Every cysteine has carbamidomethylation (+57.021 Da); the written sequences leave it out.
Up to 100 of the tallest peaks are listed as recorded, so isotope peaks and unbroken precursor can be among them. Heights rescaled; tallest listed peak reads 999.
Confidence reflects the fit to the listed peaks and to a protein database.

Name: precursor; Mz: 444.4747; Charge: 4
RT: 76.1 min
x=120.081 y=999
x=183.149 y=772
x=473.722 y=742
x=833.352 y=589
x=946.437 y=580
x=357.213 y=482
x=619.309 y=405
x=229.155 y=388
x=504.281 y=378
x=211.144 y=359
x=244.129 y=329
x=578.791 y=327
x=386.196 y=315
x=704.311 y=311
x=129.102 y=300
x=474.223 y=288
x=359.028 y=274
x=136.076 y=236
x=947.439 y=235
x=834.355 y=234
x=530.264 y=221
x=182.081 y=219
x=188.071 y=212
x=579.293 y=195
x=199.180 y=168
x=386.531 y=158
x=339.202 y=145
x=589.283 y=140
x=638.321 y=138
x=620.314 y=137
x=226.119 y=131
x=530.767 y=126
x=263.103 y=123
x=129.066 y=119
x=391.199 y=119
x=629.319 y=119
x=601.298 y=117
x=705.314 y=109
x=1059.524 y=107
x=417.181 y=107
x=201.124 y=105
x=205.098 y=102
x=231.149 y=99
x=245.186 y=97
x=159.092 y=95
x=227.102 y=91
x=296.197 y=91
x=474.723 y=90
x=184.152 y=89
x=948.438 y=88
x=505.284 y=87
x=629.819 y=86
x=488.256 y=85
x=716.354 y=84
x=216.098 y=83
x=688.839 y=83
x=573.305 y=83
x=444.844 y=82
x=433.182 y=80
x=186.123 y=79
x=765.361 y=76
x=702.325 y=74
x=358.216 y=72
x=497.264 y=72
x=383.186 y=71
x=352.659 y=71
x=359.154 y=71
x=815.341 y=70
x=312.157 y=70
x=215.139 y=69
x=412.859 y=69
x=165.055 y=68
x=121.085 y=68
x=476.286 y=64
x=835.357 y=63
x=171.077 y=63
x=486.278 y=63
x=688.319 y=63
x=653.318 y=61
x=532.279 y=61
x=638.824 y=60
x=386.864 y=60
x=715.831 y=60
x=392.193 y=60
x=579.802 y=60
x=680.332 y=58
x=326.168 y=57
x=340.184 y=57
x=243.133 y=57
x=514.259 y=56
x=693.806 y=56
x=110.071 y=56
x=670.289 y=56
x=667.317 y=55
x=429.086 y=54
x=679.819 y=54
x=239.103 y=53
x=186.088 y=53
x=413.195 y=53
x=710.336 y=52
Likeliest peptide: KDLFDPIIEDRHGGY (99%)
Mods: none
Calculated mass: 1773.8686 Da
Share of listed intensity explained: 70%
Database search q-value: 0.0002
From protein: Creatine kinase B-type (CKB, P12277)
Marked peaks: imm F 120.081, PI-CO internal 183.149, y(8) 2+ 473.722, y(7) 833.352, y(8) 946.437, b(3) 357.213, b(5) 619.309, b(4) 504.281, PI internal 211.144, b(2) 244.129, y(10) 2+ 578.791, y(10) 3+ 386.196, y(6) 704.311, y(8) 2+ iso1 474.223, imm Y 136.076, y(8) iso1 947.439, y(7) iso1 834.355, y(9) 2+ 530.264, y(1) 182.081, y(10) 2+ iso1 579.293, y(10) 3+ iso1 386.531, b(3)-H2O 339.202, y(5) 589.283, b(5) iso1 620.314, b(2)-H2O 226.119, y(9) 2+ iso1 530.767, FD internal 263.103, b(5)-H2O 601.298, y(6) iso1 705.314, y(9) 1059.524, y(7) 2+ 417.181, b(2)-NH3 227.102, y(8) 2+ iso2 474.723, PI-CO internal iso1 184.152, y(8) iso2 948.438, b(4) iso1 505.284, b(6) 716.354, y(4) 433.182, b(3) iso1 358.216, y(6) 2+ 352.659, y(7)-H2O 815.341, IE-CO internal 215.139, imm F iso1 121.085, a(4) 476.286, y(7) iso2 835.357, y(10) 3+ iso2 386.864, b(3)-NH3 340.184, IE internal 243.133, IEDR internal 514.259, imm H 110.071, y(2) 239.103

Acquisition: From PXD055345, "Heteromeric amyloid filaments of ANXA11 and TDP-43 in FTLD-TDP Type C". Material from Homo sapiens was analysed. Experimental condition: material: prefrontal cortex, sarkosyl-insoluble filament extract; clinical group: FTLD-TDP type C; extract: sarkosyl-insoluble, chymotrypsin digest; fraction: 3. The enzyme used for digestion was chymotrypsin. Precursors were fragmented using HCD; instrument: Q Exactive Plus.